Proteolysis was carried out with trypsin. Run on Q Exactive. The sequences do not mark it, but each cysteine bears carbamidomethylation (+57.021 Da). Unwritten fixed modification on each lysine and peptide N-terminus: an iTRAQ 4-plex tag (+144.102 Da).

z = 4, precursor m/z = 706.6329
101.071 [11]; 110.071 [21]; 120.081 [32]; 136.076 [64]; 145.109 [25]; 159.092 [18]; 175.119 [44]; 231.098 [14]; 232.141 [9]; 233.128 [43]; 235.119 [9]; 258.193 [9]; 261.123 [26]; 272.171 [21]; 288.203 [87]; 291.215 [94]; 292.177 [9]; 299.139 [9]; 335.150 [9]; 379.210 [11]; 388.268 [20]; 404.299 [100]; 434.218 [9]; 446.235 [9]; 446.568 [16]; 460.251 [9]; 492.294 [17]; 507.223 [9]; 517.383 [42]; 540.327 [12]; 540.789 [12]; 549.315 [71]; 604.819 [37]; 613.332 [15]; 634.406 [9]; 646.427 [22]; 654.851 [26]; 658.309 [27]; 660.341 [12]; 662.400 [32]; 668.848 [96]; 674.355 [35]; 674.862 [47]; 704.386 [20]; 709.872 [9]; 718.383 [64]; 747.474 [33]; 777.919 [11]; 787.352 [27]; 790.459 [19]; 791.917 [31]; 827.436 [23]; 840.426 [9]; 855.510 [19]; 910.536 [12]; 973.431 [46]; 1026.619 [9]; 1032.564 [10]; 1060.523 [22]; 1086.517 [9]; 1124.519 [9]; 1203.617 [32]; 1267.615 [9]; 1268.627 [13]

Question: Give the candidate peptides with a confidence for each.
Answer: FVSLTHHNQQVFAPYYTEILK
Confidence in the match: very strong

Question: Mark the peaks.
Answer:
m/z 101.07: imm. Q
m/z 110.07: imm. H
m/z 120.08: imm. F
m/z 136.08: imm. Y
m/z 145.11: intact tag
m/z 231.10: TE internal
m/z 233.13: PY-CO internal
m/z 261.12: PY internal
m/z 291.22: y1
m/z 292.18: b1
m/z 404.30: y2
m/z 446.24: b10^3+
m/z 517.38: y3
m/z 540.79: b8^2+
m/z 604.82: b9^2+
m/z 646.43: y4
m/z 660.34: b10-NH3^2+
m/z 668.85: b10^2+
m/z 709.87: b11-NH3^2+
m/z 718.38: b11^2+
m/z 747.47: y5
m/z 791.92: b12^2+
m/z 827.44: b13^2+
m/z 910.54: y6

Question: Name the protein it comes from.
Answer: T-complex protein 11 (Tcp11, Q01755), residues 530 to 550.